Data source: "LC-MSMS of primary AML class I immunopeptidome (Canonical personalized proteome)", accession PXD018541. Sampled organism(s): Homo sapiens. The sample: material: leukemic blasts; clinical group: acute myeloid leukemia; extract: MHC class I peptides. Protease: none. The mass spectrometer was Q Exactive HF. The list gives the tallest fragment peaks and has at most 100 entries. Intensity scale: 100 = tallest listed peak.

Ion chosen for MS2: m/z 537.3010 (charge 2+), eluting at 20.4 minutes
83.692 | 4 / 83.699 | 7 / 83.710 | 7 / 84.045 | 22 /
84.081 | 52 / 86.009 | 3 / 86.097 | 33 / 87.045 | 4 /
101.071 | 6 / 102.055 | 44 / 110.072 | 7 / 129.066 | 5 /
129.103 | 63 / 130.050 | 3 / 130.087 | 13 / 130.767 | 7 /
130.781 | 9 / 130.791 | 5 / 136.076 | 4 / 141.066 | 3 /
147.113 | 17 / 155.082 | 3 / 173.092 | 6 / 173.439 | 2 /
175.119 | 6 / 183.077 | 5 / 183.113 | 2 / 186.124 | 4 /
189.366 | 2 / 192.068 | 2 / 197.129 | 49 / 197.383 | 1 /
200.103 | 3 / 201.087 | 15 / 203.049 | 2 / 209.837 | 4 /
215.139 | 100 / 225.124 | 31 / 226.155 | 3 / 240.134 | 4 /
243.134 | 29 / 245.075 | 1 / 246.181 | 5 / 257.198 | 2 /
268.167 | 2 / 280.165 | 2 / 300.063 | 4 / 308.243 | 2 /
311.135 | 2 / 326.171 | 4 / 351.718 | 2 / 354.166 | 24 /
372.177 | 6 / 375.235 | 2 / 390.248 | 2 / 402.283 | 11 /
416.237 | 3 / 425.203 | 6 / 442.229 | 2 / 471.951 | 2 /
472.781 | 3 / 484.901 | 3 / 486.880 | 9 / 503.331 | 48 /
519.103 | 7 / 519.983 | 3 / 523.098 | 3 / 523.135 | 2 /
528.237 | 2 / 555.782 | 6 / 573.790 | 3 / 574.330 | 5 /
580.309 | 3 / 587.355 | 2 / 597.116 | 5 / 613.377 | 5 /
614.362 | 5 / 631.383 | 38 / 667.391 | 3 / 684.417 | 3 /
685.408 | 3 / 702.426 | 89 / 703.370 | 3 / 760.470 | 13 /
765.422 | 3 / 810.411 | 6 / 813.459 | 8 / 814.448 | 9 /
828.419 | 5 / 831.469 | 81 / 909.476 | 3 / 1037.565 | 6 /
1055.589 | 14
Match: ELEAQTRVK 0.99
Modified residues: none
Monoisotopic mass: 1072.5877 Da
Mass error: -0.2 ppm
Matched intensity: 74%
Bond coverage: 8 of 8
Measured neutral mass: 1072.587 Da
Labelled peaks:
84.05 → imm(E-H2O)
84.08 → imm(K-NH3)
86.10 → imm(L/I)
101.07 → imm(Q)
102.06 → a1
129.10 → y1-H2O
130.09 → y1-NH3
147.11 → y1
173.09 → int EA-CO
183.08 → int EA-H2O
200.10 → int AQ
201.09 → int EA
215.14 → a2
225.12 → b2-H2O
243.13 → b2
246.18 → y2
351.72 → y6^2+
354.17 → b3-H2O
372.18 → b3
402.28 → y3
416.24 → y7^2+
425.20 → b4-H2O
442.23 → int LEAQ
472.78 → y8^2+
503.33 → y4
613.38 → y5-H2O
614.36 → y5-NH3
631.38 → y5
684.42 → y6-H2O
702.43 → y6
810.41 → b7-H2O
813.46 → y7-H2O
814.45 → y7-NH3
828.42 → b7
831.47 → y7
909.48 → b8-H2O